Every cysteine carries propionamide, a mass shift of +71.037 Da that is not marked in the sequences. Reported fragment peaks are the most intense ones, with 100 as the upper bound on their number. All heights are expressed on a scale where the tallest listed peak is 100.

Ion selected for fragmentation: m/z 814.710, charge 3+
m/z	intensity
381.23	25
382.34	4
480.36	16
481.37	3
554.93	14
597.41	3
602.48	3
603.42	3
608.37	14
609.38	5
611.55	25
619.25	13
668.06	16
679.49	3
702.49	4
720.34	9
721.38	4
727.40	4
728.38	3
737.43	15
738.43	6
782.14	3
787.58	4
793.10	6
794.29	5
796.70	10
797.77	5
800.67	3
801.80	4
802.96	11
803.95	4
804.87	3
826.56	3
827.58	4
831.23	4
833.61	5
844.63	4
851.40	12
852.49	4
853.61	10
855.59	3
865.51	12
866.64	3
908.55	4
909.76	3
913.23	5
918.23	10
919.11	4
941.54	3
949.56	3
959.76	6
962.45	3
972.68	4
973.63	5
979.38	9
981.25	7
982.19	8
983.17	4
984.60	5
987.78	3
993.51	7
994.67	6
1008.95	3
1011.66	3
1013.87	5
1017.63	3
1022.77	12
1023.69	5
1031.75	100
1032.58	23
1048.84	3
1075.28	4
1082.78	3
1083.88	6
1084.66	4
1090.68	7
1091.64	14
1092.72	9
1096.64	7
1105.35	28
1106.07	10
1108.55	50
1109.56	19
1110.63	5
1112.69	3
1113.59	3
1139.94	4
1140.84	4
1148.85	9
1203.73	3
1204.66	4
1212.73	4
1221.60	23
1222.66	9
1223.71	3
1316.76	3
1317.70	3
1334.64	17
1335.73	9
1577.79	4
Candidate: M(+15.99)ENDLTMQELLDQQEQVFSK
Posterior probability: 95%
Close rivals: none in contention
Calculated monoisotopic mass: 2441.1090 Da
Matched intensity: 61%
Backbone bonds with an ion: 13 of 19
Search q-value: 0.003
Source protein: 30S ribosomal protein S1 (rpsA, Q18AI4)
Observed mass: 2441.108 Da
Fragment matches: 381.23 = y3, 382.34 = y3 isotope, 480.36 = y4, 481.37 = y4 isotope, 554.93 = y9²⁺ or b9²⁺, 608.37 = y5, 609.38 = y5 isotope, 611.55 = y10²⁺ or b10²⁺, 619.25 = b5, 668.06 = y11²⁺ or b11²⁺, 720.34 = b6, 721.38 = b6 isotope, 737.43 = y6, 738.43 = y6 isotope, 796.70 = y13²⁺, 851.40 = b7, 852.49 = b7 isotope, 853.61 = b14²⁺, 865.51 = y7, 866.64 = y7 isotope, 918.23 = b15²⁺, 979.38 = b8, 982.19 = b16²⁺, 993.51 = y8, 1022.77 = b17-H2O²⁺, 1031.75 = b17²⁺, 1105.35 = b18²⁺, 1108.55 = y9, 1109.56 = y9 isotope, 1148.85 = b19²⁺, 1221.60 = y10 or b10, 1334.64 = b11 or y11, 1577.79 = b13

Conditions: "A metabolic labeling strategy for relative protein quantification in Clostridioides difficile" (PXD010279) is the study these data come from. The biological material was derived from Clostridioides difficile 630. Experimental condition: strain: 630Δerm; material: cells; extract: cytosolic protein fraction; medium: brain heart infusion (BHI) complex medium; time: late exponential phase; internal standard: 15N-labelled cells grown on 15N-CDCM. The protein sample was treated with trypsin for digestion. Tandem mass spectra were obtained on LTQ Orbitrap Velos by means of CID fragmentation. Expect fragment mass errors of up to 0.5 m/z.